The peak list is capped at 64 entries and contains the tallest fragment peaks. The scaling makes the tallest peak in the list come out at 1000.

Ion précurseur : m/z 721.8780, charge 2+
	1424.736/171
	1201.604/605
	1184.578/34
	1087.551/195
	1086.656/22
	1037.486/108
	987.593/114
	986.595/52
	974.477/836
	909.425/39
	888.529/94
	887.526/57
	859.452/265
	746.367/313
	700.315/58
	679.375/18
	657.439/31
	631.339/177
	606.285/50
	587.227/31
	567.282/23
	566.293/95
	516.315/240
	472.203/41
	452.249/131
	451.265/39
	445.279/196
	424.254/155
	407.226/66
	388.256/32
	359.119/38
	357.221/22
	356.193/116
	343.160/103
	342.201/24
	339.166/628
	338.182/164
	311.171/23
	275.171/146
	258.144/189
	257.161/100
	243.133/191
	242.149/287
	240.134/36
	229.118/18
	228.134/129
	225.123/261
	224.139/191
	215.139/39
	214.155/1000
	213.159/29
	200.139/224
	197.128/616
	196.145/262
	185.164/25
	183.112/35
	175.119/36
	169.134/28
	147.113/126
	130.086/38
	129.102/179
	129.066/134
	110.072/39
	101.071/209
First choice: QINIDIDDAGLQK [confident, 99%]
Modified residues: none
Chemical formula: C61H103N17O23
Mass error: +0.1 ppm
Intensity explained: 75%
Bonds covered: 11 of 12
Protein match: Uncharacterized protein (NVIE_021810, A0A060HSL5)
Position in protein: 4-16
Taxon: Nitrososphaera viennensis
Neutral mass: 1441.741 Da
Order taken from the database: Q1-I2
Fragment matches: [(214.155, "a2"), (974.477, "y9"), (339.166, "b3-NH3"), (1201.604, "y11"), (746.367, "y7"), (242.149, "b2"), (859.452, "y8"), (225.123, "b2-NH3"), (516.315, "y5"), (200.139, "internal-IN-CO"), (101.071, "a1"), (445.279, "y4"), (224.139, "b2-H2O"), (258.144, "y2-NH3"), (129.102, "y1-H2O"), (631.339, "y6"), (338.182, "b3-H2O"), (275.171, "y2"), (129.066, "internal-AG"), (452.249, "b4-NH3"), (228.134, "internal-IN"), (147.113, "y1"), (356.193, "b3"), (1037.486, "b10-H2O"), (343.160, "internal-NID"), (257.161, "y2-H2O"), (566.293, "b5-H2O"), (909.425, "b8-H2O"), (451.265, "b4-H2O"), (359.119, "internal-DDAG"), (130.086, "y1-NH3"), (1184.578, "y11-NH3"), (388.256, "y3"), (342.201, "internal-IDI"), (567.282, "b5-NH3"), (229.118, "internal-ID"), (679.375, "b6-H2O")]

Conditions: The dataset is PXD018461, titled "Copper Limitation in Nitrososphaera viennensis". The biological source of the sample is Nitrososphaera viennensis EN76. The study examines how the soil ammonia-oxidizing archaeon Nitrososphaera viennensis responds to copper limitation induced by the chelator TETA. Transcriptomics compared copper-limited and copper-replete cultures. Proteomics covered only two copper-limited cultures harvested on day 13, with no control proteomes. Sample conditions: strain: EN76; material: cells; treatment: copper limitation (TETA chelator); time: 13 days; extract: TRIzol protein extract. Peptides were generated by digestion with trypsin. The spectra were recorded on Q Exactive Plus. Multiply charged fragments may be listed at their singly charged m/z, since the data were charge-deconvoluted.